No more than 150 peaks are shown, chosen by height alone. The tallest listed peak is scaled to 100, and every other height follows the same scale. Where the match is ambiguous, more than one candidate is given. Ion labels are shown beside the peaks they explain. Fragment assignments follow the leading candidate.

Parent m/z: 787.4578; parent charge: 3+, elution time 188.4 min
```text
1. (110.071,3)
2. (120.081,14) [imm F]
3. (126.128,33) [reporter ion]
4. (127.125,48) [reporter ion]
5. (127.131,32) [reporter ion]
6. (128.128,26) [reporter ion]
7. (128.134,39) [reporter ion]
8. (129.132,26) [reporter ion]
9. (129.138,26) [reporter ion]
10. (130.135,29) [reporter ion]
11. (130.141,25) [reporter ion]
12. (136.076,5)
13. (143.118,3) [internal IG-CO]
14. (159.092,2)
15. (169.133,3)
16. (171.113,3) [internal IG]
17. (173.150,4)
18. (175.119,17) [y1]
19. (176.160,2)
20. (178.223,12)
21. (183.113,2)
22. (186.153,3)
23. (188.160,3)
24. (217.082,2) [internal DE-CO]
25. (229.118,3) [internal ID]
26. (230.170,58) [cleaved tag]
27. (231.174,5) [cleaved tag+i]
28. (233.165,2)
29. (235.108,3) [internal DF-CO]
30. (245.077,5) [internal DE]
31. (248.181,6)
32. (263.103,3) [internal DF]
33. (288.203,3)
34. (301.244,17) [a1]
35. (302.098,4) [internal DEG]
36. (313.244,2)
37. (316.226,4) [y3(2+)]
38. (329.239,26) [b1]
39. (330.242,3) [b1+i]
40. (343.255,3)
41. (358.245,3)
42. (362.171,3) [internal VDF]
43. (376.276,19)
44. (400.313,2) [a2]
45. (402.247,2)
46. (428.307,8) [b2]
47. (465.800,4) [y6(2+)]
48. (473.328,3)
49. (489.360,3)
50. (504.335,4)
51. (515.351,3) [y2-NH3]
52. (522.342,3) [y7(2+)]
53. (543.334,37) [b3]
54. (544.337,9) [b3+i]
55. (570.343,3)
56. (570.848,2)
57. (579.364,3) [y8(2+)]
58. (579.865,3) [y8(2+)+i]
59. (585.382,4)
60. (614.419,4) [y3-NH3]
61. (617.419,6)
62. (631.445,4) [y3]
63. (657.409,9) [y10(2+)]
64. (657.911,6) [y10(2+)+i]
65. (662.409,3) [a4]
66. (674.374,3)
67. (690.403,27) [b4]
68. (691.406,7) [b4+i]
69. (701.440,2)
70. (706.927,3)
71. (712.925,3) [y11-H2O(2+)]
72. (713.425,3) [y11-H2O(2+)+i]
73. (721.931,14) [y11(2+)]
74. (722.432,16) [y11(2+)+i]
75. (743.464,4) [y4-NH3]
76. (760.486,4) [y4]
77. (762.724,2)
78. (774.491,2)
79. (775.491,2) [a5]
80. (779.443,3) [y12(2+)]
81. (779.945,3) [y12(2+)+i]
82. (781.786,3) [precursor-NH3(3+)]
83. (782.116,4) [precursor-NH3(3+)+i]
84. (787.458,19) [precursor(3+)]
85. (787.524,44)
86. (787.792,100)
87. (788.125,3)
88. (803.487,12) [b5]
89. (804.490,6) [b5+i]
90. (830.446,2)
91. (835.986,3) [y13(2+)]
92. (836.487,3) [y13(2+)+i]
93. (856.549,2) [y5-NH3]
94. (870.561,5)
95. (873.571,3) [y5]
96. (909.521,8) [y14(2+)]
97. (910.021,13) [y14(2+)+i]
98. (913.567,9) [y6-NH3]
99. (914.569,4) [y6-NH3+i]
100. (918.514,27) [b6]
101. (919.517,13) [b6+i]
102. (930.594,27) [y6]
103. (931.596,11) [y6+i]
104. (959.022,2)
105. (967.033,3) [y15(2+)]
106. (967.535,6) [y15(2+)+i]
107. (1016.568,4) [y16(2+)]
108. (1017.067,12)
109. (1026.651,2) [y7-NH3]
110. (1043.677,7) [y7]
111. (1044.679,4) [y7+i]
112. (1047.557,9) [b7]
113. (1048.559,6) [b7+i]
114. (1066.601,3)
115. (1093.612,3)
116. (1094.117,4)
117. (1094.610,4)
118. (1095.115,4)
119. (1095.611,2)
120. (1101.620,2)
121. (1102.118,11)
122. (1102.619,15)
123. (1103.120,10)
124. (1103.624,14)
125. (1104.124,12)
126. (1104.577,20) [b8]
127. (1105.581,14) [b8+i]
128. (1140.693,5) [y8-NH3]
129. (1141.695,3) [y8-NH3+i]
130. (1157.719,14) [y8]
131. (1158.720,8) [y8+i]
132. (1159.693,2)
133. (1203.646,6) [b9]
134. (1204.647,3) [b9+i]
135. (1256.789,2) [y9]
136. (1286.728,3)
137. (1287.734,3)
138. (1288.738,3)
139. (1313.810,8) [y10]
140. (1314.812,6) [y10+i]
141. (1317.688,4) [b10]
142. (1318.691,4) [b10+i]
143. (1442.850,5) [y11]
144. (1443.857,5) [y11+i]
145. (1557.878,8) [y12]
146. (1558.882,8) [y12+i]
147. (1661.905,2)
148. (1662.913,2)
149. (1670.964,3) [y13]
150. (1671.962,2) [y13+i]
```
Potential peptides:
1) [TMT6plex]-VVDFIDEGVNIGLEVK[TMT6plex]R (0.99)
Mods: a TMT 6/10/11-plex tag on the N-terminus and a TMT 6/10/11-plex tag on K16 | Formula: C101[13C]8H180N24[15N]2O31 | Theoretical neutral mass: 2359.3517 Da | Share of listed intensity explained: 72% | Protein's organism: Mus musculus | Residues whose order the peaks leave open: V15-K16

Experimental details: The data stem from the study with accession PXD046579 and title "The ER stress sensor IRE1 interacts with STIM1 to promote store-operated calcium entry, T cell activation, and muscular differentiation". Sample species: Mus musculus. Phosphoproteomic comparison of IRE1 knockout mouse embryonic fibroblasts with knockout cells re-expressing HA-tagged IRE1, grown in 25 mM glucose medium. Biological replicates of both genotypes were TMT-labelled, pooled and analysed in a single multiplexed run after phosphopeptide enrichment. Sample conditions: strain: mouse embryonic fibroblasts; material: cells; medium: 25 mM glucose medium; extract: Fe-NTA phosphopeptide enrichment; mixed genotypes: IRE1 knockout and IRE1 knockout with IRE1-HA re-expression. Protein cleavage by trypsin. Mass spectrometer Orbitrap Fusion Lumos, fragmentation HCD.